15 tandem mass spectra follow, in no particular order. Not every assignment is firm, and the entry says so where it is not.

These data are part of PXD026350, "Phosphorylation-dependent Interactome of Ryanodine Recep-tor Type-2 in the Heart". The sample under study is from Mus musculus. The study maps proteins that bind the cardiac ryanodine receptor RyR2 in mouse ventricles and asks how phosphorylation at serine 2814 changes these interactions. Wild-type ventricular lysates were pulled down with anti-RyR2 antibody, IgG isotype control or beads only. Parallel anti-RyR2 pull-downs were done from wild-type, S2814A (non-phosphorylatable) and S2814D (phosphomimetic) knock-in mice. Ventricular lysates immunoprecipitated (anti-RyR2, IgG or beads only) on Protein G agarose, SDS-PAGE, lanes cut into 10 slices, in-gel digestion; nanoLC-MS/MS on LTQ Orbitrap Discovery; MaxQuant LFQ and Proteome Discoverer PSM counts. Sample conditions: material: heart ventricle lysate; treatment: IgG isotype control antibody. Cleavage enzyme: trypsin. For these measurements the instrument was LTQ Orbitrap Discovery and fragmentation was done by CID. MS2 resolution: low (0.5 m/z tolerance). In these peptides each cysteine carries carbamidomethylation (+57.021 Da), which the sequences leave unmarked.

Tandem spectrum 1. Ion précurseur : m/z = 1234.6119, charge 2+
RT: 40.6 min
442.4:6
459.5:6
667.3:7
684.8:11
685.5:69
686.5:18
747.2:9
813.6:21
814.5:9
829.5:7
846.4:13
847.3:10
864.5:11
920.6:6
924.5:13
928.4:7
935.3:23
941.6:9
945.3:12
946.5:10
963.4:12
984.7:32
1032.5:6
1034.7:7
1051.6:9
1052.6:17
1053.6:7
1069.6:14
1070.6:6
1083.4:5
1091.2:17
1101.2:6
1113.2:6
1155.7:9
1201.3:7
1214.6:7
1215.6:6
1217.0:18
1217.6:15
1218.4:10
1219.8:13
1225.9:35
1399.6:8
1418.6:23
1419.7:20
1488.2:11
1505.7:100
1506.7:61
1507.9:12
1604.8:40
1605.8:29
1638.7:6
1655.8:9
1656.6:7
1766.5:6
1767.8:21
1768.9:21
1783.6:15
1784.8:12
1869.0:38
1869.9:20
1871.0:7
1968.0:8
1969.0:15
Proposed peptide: ASENVVTYVSWYQQKPEQSPK (0.99)
Calculated mass: 2467.2020 Da | Mass error: +3.0 ppm | Intensity explained: 80% | Source protein: Ig kappa chain V-V region MOPC 21 (P01634) | Position in protein: 54-74 | Protein's organism: Mus musculus | Order taken from the database: A1-S2, N4-V5, W11-Y12, P16-S19, P20-K21
Matched peaks: y6 at 685.5, y7 at 813.6, y8 at 941.6, y9 at 1069.6, y11 at 1418.6, y12 at 1505.7, y13 at 1604.8, y14 at 1767.8, y15 at 1869.0, y16 at 1968.0, y16(2+) at 984.7, y18(2+) at 1091.2, y19(2+) at 1155.7, b8 at 864.5, b9 at 963.4, b12 at 1399.6, b14 at 1655.8, b15 at 1783.6, b19(2+) at 1113.2, y4-NH3 at 442.4, y6-H2O at 667.3, y8-NH3 at 924.5, y9-H2O at 1051.6, y9-NH3 at 1052.6, y10-H2O at 1214.6, b8-H2O at 846.4, b9-H2O at 945.3, b10-H2O at 1032.5, b14-NH3 at 1638.7, y15(2+) or a9 at 935.3, prec-H2O(2+) at 1225.9, y6 iso1 at 686.5, y7 iso1 at 814.5, y9-NH3 iso1 at 1053.6, y9 iso1 at 1070.6, y11 iso1 at 1419.7, y12 iso1 at 1506.7, y13 iso1 at 1605.8, y14 iso1 at 1768.9, b15 iso1 at 1784.8, y15 iso1 at 1869.9

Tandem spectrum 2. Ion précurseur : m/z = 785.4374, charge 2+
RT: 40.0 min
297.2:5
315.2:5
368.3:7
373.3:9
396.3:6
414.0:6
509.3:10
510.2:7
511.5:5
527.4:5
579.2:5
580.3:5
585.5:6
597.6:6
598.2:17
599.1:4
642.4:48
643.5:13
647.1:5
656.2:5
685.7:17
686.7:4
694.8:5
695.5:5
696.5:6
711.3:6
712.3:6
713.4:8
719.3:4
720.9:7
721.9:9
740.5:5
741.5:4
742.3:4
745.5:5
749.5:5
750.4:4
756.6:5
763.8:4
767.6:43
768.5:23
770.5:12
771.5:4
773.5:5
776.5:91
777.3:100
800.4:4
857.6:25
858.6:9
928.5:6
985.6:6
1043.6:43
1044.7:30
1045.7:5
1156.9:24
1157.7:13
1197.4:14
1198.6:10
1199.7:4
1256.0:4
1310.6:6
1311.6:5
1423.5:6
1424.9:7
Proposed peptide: EANVIWSKGPDIIK (0.99)
Calculated mass: 1568.8562 Da | Mass error: +2.5 ppm | Intensity explained: 53% | Source protein: Titin (Ttn, A2ASS6) | Position in protein: 13301-13314 | Protein's organism: Mus musculus | Order taken from the database: E1-A2, P10-D11, I13-K14
Matched peaks: y3 at 373.3, y5 at 585.5, y6 at 642.4, y7 at 770.5, y8 at 857.6, y9 at 1043.6, y10 at 1156.9, y12(2+) at 685.7, b3 at 315.2, b5 at 527.4, b6 at 713.4, b7 at 800.4, b8 at 928.5, b9 at 985.6, b12 at 1310.6, b3-H2O at 297.2, b4-H2O at 396.3, b5-H2O at 509.3, b6-H2O at 695.5, b6-NH3 at 696.5, prec-H2O(2+) at 776.5, y6 iso1 at 643.5, y7 iso1 at 771.5, y8 iso1 at 858.6, y9 iso1 at 1044.7, y10 iso1 at 1157.7, b12 iso1 at 1311.6

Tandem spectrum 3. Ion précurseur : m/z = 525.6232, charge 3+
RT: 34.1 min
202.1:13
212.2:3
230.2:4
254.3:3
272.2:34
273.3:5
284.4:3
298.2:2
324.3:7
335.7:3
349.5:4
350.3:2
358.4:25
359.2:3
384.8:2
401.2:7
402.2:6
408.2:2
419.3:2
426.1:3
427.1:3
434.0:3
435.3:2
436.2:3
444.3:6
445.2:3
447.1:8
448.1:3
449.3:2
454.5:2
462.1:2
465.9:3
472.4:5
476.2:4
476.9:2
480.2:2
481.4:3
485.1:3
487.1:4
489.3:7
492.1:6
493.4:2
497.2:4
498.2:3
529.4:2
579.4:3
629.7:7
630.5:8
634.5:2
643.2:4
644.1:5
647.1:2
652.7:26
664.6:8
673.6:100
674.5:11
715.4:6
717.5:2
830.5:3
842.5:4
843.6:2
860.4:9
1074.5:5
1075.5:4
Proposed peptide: TKSTITLDWKEPR (0.99)
Calculated mass: 1573.8464 Da | Mass error: +0.9 ppm | Intensity explained: 54% | Source protein: Titin (Ttn, A2ASS6) | Position in protein: 17096-17108 | Protein's organism: Mus musculus | Order taken from the database: T1-K2, S3-T6, K10-E11, P12-R13
Matched peaks: y2 at 272.2, y4 at 529.4, y5 at 715.4, y5(2+) at 358.4, y6 at 830.5, y7(2+) at 472.4, y11(2+) at 673.6, b2 at 230.2, b8 at 860.4, b11(2+) at 652.7, b8-H2O at 842.5, a2 at 202.1, b8-H2O iso1 at 843.6

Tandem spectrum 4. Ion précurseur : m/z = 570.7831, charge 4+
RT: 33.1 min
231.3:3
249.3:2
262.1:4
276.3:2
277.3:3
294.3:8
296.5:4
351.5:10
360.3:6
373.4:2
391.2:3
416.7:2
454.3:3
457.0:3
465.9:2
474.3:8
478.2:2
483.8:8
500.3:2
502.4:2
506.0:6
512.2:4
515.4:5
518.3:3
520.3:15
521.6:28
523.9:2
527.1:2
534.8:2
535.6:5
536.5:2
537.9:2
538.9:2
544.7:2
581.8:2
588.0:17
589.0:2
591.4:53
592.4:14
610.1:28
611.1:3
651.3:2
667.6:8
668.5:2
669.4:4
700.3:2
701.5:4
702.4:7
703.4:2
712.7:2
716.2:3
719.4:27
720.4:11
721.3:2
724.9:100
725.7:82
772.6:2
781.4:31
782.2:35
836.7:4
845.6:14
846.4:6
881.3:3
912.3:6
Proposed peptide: KALQEAHQQALDDLQAEEDK (0.90)
Calculated mass: 2279.1030 Da | Mass error: +0.1 ppm | Intensity explained: 58% | Order taken from the database: K1-L11, D19-K20
Matched peaks: y2 at 262.1, y3 at 391.2, y4 at 520.3, y5 at 591.4, y6 at 719.4, y8(2+) at 474.3, b11(2+) at 610.1, b12(2+) at 667.6, b13(2+) at 724.9, b14(2+) at 781.4, b14(3+) at 521.6, b15(2+) at 845.6, y6-NH3 at 702.4, b16(3+) or y10(2+) at 588.0, y5 iso1 at 592.4, y6-NH3 iso1 at 703.4, y6 iso1 at 720.4

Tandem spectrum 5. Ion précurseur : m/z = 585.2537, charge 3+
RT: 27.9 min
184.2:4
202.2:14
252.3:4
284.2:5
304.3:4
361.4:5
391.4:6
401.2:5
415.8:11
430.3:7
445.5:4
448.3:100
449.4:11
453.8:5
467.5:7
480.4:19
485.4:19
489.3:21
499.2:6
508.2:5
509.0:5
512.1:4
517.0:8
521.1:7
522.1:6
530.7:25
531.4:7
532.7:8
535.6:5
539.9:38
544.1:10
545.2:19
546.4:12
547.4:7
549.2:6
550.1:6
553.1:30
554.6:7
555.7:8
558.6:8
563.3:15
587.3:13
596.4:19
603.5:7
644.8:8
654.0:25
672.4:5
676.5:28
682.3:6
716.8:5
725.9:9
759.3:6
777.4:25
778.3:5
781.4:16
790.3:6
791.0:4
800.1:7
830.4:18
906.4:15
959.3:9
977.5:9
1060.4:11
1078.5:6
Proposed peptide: (+42.01)-ASTADGDMGETLEQMR (0.90)
Calculated mass: 1752.7295 Da | Mass error: +5.6 ppm | Intensity explained: 43% | Source protein: Lysophospholipid acyltransferase 5 (Lpcat3, Q91V01) | Position in protein: 2-17 | Protein's organism: Mus musculus | Order taken from the database: A1-G6, D7-G9, E13-R16
Matched peaks: y4 at 563.3, y5 at 676.5, y7 at 906.4, y7(2+) at 453.8, b6 at 545.2, b10 at 977.5, b10(2+) at 489.3, b11 at 1078.5, b11(2+) at 539.9, b3-H2O at 284.2, b9-H2O at 830.4, b9-H2O(2+) at 415.8, b10-H2O at 959.3, b10-H2O(2+) at 480.4, b11-H2O at 1060.4, b11-H2O(2+) at 530.7, b12-H2O(2+) at 587.3, b15-H2O(2+) at 781.4, b12(2+) or y10-H2O(2+) at 596.4, y6 or y14(2+) at 777.4

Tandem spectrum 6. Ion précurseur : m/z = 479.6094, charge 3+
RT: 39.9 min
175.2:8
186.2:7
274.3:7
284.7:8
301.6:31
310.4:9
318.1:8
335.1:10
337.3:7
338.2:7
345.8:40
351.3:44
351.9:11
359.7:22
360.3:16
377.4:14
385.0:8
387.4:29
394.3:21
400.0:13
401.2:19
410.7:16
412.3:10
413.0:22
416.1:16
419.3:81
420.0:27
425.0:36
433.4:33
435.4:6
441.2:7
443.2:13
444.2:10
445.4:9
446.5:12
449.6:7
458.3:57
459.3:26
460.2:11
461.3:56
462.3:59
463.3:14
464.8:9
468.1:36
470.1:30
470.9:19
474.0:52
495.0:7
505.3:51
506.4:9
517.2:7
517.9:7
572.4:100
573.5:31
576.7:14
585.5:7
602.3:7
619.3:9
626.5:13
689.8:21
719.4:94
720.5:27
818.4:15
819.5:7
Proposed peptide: RGYKNVFNALVR (0.99)
Calculated mass: 1435.8048 Da | Mass error: +1.1 ppm | Intensity explained: 41% | Source protein: Mitochondrial 2-oxoglutarate/malate carrier protein (Slc25a11, Q9CR62) | Position in protein: 159-170 | Protein's organism: Mus musculus | Order taken from the database: R1-Y3
Matched peaks: y1 at 175.2, y2 at 274.3, y3 at 387.4, y4 at 458.3, y5 at 572.4, y6 at 719.4, y7 at 818.4, b3 at 377.4, b4 at 505.3, b5 at 619.3, b5(2+) at 310.4, b6(2+) at 359.7, b7(2+) at 433.4, b5-NH3 at 602.3, a2 at 186.2, prec-H2O(3+) at 474.0, b4 iso1 at 506.4, y5 iso1 at 573.5, y6 iso1 at 720.5, y7 iso1 at 819.5

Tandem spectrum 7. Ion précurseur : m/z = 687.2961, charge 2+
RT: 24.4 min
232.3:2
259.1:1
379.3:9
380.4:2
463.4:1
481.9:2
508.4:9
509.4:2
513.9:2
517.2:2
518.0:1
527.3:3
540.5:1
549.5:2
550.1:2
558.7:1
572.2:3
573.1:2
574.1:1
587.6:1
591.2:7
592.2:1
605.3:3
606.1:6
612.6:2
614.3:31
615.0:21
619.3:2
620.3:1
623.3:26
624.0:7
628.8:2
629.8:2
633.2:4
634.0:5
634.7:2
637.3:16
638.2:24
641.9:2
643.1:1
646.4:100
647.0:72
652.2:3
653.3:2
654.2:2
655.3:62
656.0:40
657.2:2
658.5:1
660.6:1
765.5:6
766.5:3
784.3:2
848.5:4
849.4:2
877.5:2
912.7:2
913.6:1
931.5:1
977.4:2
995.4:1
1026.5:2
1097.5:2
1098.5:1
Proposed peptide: EM(+15.99)ANM(+15.99)KEEFGR (0.99)
Calculated mass: 1372.5751 Da | Mass error: +1.8 ppm | Intensity explained: 12% | Source protein: Myosin-6 (Myh6, Q02566) | Position in protein: 850-860 | Protein's organism: Mus musculus | Order taken from the database: E1-M2, N4-M5, F9-R11
Matched peaks: y3 at 379.3, y4 at 508.4, y5 at 637.3, y6 at 765.5, y8 at 1026.5, y9(2+) at 549.5, b5-H2O at 591.2, b7-H2O at 848.5, b8-H2O at 977.4, y3 iso1 at 380.4, y4 iso1 at 509.4, y6 iso1 at 766.5

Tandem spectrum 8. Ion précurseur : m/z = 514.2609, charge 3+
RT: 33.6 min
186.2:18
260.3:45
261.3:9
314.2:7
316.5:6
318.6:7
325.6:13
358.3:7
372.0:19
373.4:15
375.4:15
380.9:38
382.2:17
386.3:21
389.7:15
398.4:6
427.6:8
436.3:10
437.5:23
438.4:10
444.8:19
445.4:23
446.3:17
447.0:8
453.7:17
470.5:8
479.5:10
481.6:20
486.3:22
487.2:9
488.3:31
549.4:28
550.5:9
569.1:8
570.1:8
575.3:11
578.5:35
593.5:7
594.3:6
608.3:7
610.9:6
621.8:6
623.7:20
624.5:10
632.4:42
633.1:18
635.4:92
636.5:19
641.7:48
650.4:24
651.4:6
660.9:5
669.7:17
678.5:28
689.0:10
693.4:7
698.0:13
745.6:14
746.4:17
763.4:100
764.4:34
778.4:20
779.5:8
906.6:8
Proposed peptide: GKLSYTQQMEDLK (0.99)
Calculated mass: 1539.7603 Da | Mass error: +0.4 ppm | Intensity explained: 65% | Source protein: Myosin-6 (Myh6, Q02566) | Position in protein: 1306-1318 | Protein's organism: Mus musculus | Order taken from the database: G1-K2, M9-D11
Matched peaks: y2 at 260.3, y5 at 635.4, y6 at 763.4, y6(2+) at 382.2, y9(2+) at 578.5, y10(2+) at 621.8, y11(2+) at 678.5, b2 at 186.2, b4 at 386.3, b5 at 549.4, b6 at 650.4, b7 at 778.4, b7(2+) at 389.7, b8 at 906.6, b8(2+) at 453.7, b11(2+) at 641.7, b12(2+) at 698.0, y4-H2O at 486.3, y6-NH3 at 746.4, b7-H2O(2+) at 380.9, b8-H2O(2+) at 444.8, b12-H2O(2+) at 689.0, b11-H2O(2+) or b6-H2O at 632.4, y4-H2O iso1 at 487.2, b5 iso1 at 550.5, y5 iso1 at 636.5, b6 iso1 at 651.4, y6 iso1 at 764.4, b7 iso1 at 779.5

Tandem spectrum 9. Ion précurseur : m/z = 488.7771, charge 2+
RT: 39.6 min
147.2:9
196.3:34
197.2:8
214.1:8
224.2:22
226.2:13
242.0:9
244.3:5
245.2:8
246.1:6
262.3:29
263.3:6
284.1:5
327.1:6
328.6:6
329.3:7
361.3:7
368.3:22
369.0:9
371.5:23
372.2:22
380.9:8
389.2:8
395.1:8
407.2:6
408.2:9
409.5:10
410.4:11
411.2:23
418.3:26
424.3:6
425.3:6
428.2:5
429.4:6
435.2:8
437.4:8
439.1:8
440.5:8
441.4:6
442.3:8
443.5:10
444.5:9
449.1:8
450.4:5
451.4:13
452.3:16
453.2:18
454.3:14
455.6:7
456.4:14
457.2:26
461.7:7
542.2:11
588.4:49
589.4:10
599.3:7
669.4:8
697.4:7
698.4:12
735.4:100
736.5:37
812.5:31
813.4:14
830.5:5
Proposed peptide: QIFLGGVDK (0.95)
Calculated mass: 975.5389 Da | Mass error: +0.7 ppm | Intensity explained: 48% | Source protein: ADP/ATP translocase 2 (Slc25a5, P51881) | Position in protein: 97-105 | Protein's organism: Mus musculus | Order taken from the database: Q1-I2, L4-G5, G6-V7
Matched peaks: y1 at 147.2, y2 at 262.3, y4 at 418.3, y6 at 588.4, y7 at 735.4, y7(2+) at 368.3, b2 at 242.0, b3 at 389.2, y2-H2O at 244.3, y2-NH3 at 245.2, b2-H2O at 224.2, b3-NH3 at 372.2, b6-NH3 at 599.3, b7-H2O at 697.4, b7-NH3 at 698.4, b8-H2O at 812.5, a2 at 214.1, y6 iso1 at 589.4, y7 iso1 at 736.5

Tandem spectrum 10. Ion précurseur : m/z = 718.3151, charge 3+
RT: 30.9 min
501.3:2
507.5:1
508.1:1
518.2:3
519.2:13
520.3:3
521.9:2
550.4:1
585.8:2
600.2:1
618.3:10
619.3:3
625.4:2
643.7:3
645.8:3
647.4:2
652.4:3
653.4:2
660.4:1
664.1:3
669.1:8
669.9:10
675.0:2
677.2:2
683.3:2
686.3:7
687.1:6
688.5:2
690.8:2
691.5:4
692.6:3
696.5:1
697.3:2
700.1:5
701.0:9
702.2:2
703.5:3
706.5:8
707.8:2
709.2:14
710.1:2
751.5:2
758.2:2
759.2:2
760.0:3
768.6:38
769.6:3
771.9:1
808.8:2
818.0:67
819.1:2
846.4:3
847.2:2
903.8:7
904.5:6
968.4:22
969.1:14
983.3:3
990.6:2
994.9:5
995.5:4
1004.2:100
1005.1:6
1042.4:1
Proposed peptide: not identified

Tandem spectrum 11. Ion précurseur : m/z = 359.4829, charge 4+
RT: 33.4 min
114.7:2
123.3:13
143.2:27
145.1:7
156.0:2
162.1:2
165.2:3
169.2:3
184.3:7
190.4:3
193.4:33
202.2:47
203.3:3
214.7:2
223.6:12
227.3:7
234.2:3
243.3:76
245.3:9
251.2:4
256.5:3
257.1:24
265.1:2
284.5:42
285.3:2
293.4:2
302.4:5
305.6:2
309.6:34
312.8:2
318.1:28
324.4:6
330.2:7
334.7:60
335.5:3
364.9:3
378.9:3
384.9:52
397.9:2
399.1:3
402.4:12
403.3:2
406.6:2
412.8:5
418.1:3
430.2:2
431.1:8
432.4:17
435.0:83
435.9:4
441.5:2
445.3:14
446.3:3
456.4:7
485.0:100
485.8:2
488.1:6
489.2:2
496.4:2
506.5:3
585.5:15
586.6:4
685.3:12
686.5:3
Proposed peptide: unassigned

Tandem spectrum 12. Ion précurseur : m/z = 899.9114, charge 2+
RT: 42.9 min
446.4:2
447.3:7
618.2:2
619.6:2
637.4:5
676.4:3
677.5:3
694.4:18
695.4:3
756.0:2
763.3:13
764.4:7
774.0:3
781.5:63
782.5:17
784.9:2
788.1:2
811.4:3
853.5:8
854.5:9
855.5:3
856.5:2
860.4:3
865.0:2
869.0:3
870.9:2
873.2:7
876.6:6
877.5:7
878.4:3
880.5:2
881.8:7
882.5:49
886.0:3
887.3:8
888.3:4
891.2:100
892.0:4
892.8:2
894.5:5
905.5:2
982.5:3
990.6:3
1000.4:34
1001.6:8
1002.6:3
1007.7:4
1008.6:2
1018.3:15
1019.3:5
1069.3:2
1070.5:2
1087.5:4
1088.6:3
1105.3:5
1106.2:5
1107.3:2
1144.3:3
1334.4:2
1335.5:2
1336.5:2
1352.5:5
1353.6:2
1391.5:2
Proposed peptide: unassigned

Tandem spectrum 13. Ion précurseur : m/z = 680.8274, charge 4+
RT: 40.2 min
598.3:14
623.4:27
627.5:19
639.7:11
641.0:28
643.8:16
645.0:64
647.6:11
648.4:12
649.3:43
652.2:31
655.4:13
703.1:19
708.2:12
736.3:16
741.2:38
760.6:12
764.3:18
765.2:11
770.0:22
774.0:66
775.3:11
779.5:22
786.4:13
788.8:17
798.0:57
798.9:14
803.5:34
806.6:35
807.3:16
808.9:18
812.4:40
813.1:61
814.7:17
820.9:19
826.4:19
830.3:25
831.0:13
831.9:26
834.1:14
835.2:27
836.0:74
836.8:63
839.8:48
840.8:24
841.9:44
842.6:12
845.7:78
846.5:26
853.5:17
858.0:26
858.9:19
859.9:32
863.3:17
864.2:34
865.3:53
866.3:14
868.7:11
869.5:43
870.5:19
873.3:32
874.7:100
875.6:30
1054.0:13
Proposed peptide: unidentified

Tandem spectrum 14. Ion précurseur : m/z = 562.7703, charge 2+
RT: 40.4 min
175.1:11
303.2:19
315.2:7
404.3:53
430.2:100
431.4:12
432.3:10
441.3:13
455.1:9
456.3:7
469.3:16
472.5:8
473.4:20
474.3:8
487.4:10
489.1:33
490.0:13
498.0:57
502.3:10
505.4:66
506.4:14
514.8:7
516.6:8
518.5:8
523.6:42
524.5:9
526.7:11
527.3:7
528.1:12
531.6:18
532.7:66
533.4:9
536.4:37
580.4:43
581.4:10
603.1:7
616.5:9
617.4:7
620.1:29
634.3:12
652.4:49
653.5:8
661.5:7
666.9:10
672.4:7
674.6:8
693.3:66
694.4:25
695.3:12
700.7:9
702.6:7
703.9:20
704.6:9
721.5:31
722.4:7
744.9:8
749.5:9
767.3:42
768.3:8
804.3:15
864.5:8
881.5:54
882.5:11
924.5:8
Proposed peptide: none found

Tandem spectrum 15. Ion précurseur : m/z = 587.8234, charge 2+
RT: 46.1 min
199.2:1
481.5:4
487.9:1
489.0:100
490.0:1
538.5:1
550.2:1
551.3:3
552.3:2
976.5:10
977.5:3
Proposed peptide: VVPEM(+15.99)TEILK (0.60)
Matched peaks: y8 at 976.5, y8(2+) at 489.0, b2 at 199.2, y8 iso1 at 977.5